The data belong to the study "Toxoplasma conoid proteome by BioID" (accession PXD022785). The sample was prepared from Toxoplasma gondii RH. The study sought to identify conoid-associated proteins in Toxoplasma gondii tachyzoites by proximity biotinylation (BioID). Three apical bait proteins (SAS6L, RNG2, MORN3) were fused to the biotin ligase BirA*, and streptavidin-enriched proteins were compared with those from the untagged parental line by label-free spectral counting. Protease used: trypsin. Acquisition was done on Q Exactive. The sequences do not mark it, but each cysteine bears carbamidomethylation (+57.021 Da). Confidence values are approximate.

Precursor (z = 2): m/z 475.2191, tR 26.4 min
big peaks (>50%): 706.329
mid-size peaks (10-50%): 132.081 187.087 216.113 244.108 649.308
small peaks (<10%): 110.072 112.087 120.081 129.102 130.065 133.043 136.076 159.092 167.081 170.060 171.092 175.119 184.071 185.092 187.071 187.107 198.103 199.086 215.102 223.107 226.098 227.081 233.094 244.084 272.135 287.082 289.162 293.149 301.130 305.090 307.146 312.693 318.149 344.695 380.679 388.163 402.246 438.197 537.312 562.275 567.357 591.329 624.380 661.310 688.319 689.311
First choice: GWGSCLNR, probability 99%
PTMs: only the fixed ones | Molecular formula: C39H60N14O12S | Precursor error: +0.1 ppm | Matched intensity: 63% | Bonds covered: 6 of 7 | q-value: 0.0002 | Organism: Toxoplasma gondii
What each peak is: 112.087 is immonium R-17; 133.043 is immonium C(cam); 159.092 is immonium W; 175.119 is y1; 216.113 is a2; 226.098 is b2-18; 244.108 is b2; 272.135 is y2-17; 287.082 is internal GSC-18; 289.162 is y2; 301.130 is b3; 305.090 is internal GSC; 388.163 is b4; 402.246 is y3; 438.197 is y7-17(2+); 562.275 is y4; 649.308 is y5; 688.319 is y6-18; 706.329 is y6